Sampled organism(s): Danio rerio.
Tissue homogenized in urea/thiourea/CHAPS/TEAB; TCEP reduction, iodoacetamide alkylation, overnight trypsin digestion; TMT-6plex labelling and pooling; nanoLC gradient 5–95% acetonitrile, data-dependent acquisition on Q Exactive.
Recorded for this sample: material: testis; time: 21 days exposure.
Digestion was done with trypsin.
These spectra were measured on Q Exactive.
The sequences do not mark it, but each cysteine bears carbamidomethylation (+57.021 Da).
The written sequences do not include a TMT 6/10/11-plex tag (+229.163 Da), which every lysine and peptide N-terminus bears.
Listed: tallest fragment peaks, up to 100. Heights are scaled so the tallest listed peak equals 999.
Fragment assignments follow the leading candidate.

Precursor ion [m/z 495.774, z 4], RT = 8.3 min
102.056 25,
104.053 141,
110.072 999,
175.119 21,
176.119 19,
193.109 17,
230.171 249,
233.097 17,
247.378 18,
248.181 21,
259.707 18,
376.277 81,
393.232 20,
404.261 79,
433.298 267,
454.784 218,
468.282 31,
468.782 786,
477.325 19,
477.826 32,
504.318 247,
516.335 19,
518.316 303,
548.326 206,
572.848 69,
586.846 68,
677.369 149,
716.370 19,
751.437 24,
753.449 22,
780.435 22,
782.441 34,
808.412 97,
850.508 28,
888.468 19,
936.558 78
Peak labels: 376.277 (y_1) | 433.298 (y_2) | 548.326 (y_3) | 677.369 (y_4) | 808.412 (y_5) | 393.232 (b_1) | 404.261 (b_3++) | 936.558 (b_4) | 468.782 (b_4++) | 518.316 (b_5++) | 586.846 (b_6++) | 102.056 (Imm-E) | 104.053 (Imm-M) | 110.072 (Imm-H) | 230.171 (intact tag)
Best hit: YKGEVHMEDGK
Probability correct: 99%
Not ruled out: n/a
Modifications: only the fixed ones
Molecular formula: C79[13C]12H145N18[15N]3O25S
Share of listed intensity explained: 79%
Cleavages seen: 9 of 10
Organism: Danio rerio
Observed mass: 1979.067 Da
Stretches of unproven order: K2-G3